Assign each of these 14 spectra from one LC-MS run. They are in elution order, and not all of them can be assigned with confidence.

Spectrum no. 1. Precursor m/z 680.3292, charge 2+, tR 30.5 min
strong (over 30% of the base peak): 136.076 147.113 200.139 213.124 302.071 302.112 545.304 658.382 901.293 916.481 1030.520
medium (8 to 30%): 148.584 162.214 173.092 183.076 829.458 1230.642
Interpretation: EAENSGNLGANGVK (prob. 90%)
Modified residues: none
Precursor mass error: +0.9 ppm
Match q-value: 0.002
Annotation: 147.11 -> y1, 173.09 -> a2, 183.08 -> b2-H2O, 545.30 -> y6, 658.38 -> y7, 829.46 -> y9, 916.48 -> y10, 1030.52 -> y11

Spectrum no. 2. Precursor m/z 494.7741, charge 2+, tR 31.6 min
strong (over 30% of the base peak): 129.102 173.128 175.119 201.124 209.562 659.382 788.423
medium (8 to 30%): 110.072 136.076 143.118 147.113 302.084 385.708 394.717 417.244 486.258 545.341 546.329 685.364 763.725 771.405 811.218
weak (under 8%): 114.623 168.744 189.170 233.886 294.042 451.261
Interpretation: SLENKLER (prob. 95%)
Modified residues: none
Precursor mass error: -1.3 ppm
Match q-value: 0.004
Annotation: 173.13 -> a2, 175.12 -> y1, 201.12 -> b2, 385.71 -> y6-H2O^2+, 394.72 -> y6^2+, 417.24 -> y3, 451.26 -> y7^2+, 486.26 -> prec-NH3^2+, 545.34 -> y4, 659.38 -> y5, 771.41 -> y6-NH3, 788.42 -> y6

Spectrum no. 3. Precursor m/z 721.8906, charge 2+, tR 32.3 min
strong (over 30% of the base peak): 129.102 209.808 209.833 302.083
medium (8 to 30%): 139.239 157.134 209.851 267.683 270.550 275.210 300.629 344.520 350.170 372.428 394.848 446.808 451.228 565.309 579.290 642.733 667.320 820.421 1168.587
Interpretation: AIEHQQLSNFKK (prob. 90%)
Modified residues: none
Precursor mass error: -0.8 ppm
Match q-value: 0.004
Annotation: 129.10 -> y1-H2O, 157.13 -> a2, 275.21 -> y2, 451.23 -> b4, 565.31 -> y9^2+, 579.29 -> b5, 820.42 -> b7, 1168.59 -> b10

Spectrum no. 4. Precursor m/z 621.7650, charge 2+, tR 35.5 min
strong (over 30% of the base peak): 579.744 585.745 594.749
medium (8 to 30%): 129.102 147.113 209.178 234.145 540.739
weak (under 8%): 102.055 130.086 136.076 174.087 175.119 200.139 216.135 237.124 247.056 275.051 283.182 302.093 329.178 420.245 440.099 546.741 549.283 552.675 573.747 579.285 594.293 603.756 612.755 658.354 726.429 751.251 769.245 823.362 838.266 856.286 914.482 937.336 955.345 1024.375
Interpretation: not identified

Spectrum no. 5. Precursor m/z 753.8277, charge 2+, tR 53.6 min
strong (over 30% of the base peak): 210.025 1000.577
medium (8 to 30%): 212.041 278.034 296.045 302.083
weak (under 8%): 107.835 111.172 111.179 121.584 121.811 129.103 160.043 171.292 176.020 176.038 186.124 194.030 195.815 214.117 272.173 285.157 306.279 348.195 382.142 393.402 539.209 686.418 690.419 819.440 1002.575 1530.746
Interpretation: no reliable match

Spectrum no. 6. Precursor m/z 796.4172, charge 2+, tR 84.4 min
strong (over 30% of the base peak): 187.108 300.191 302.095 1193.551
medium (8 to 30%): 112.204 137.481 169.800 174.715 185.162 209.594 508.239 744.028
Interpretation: SVIVNDETLITMEK (prob. 85%) / anything else (prob. 15%)
Modified residues: none
Precursor mass error: +1.5 ppm
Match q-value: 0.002
Annotation: 187.11 -> b2, 300.19 -> b3, 508.24 -> y4, 1193.55 -> y10

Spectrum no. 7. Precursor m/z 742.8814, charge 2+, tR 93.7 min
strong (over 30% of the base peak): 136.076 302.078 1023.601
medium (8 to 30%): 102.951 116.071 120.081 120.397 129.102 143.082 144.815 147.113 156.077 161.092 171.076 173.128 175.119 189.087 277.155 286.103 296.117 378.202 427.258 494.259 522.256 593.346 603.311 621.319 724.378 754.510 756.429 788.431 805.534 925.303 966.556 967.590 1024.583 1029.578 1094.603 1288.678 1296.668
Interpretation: STDSAGPIYLSFVK (prob. 85%) / anything else (prob. 15%)
Modified residues: none
Precursor mass error: -5.1 ppm
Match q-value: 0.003
Annotation: 120.08 -> imm. F, 129.10 -> y1-H2O, 136.08 -> imm. Y, 147.11 -> y1, 161.09 -> a2, 171.08 -> b2-H2O, 189.09 -> b2, 277.16 -> internal IY, 286.10 -> b3-H2O, 756.43 -> y6, 966.56 -> y8, 1023.60 -> y9, 1094.60 -> y10, 1296.67 -> y12

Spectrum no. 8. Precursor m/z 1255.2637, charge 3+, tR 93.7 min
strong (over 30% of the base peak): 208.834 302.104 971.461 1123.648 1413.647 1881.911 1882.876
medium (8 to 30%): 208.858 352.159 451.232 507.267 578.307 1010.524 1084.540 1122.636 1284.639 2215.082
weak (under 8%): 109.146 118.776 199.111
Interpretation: no peptide assigned

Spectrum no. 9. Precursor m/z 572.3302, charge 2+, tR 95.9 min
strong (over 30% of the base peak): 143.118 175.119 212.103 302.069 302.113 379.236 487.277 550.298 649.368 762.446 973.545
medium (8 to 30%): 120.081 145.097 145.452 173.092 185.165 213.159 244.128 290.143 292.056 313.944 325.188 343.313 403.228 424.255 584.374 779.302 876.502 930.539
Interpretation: no reliable match

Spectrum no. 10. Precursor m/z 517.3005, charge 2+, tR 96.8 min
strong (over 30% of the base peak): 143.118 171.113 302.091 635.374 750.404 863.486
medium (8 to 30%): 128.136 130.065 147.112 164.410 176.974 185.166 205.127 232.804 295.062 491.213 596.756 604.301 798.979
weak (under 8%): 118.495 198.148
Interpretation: AVIDFDLIK (prob. 90%)
Modified residues: none
Precursor mass error: +0.9 ppm
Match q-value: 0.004
Annotation: 143.12 -> a2, 147.11 -> y1, 171.11 -> b2, 491.21 -> internal IDFD, 635.37 -> y5, 750.40 -> y6, 863.49 -> y7

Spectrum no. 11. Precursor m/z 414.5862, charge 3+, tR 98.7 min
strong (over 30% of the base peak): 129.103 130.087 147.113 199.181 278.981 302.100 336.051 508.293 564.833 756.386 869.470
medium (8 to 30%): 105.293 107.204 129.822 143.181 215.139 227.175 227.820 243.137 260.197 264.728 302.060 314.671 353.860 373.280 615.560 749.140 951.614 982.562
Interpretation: LLEEIRDLLK (prob. 90%)
Modified residues: none
Precursor mass error: -1.9 ppm
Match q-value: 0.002
Annotation: 129.10 -> y1-H2O, 130.09 -> y1-NH3, 147.11 -> y1, 199.18 -> a2, 227.18 -> b2, 260.20 -> y2, 373.28 -> y3, 508.29 -> y8^2+, 564.83 -> y9^2+, 869.47 -> b7, 982.56 -> b8

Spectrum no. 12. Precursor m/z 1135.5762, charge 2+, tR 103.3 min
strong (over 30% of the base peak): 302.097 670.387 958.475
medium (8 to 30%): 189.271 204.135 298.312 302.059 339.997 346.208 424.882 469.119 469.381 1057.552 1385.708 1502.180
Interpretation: VDIGEEELSQIVC(cam)GAPNIAAGK (prob. 90%)
Modified residues: carbamidomethylation on C13
Precursor mass error: +5.2 ppm
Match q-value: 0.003
Annotation: 204.14 -> y2, 346.21 -> y4, 670.39 -> y7, 958.48 -> y10, 1057.55 -> y11, 1385.71 -> y14

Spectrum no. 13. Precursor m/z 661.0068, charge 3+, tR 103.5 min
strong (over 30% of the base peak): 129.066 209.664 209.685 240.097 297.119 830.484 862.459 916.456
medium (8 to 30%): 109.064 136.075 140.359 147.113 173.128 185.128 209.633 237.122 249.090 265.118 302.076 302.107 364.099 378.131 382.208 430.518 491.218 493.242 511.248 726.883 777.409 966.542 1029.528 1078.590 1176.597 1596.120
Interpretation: EQGLTYLFIAHDLSM(ox)VK (prob. 90%)
Modified residues: oxidation on M15
Precursor mass error: -2.1 ppm
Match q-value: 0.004
Annotation: 136.08 -> imm. Y, 147.11 -> y1, 240.10 -> b2-H2O, 297.12 -> b3-H2O, 511.25 -> b5-H2O, 726.88 -> y12^2+, 777.41 -> y13^2+, 862.46 -> y15^2+, 916.46 -> y8, 1029.53 -> y9, 1176.60 -> y10

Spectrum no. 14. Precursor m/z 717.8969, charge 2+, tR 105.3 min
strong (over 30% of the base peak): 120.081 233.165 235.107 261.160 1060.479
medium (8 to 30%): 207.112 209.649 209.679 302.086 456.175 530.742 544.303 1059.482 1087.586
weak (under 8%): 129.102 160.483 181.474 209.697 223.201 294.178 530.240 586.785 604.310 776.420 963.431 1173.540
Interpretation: none found

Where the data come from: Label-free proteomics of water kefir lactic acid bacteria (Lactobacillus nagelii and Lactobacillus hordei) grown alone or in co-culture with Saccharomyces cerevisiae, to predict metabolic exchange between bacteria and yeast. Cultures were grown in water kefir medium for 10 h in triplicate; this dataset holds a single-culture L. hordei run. Sample conditions: organism: Liquorilactobacillus hordei; strain: TMW 1.1822; material: whole culture cells; treatment: none (single culture); time: 10 hour; medium: water kefir medium. Enzymatic digestion was performed using trypsin. Note that the data were acquired on Q Exactive HF with HCD fragmentation.